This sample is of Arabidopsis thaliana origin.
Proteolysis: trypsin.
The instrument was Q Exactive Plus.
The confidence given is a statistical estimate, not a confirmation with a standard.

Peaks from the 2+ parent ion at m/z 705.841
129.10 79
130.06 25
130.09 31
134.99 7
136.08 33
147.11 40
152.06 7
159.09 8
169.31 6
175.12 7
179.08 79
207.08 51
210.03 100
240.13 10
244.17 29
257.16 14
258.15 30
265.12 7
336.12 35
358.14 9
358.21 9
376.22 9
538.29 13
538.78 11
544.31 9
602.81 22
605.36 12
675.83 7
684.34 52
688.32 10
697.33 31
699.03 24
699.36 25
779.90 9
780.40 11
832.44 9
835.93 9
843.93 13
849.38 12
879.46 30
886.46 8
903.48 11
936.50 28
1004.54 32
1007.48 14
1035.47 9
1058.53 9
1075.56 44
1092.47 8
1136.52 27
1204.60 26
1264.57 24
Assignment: [Carbamyl]-YEATARNWTQK 0.80
Identified fragments: y1-H2O at 129.10 | y1-NH3 at 130.09 | Imm-Y at 136.08 | y1 at 147.11 | Imm-W at 159.09 | a1 at 179.08 | b1 at 207.08 | y2-H2O at 257.16 | y2-NH3 at 258.15 | b2 at 336.12 | y3-H2O at 358.21 | y3 at 376.22 | y9++ at 538.29 | y10++ at 602.81 | precursor-NH3++ at 697.33 | y6 at 832.44 | b7 at 849.38 | y7-NH3 at 886.46 | y7 at 903.48 | y8 at 1004.54 | b8 at 1035.47 | y9-NH3 at 1058.53 | y9 at 1075.56 | b9 at 1136.52 | y10 at 1204.60 | b10 at 1264.57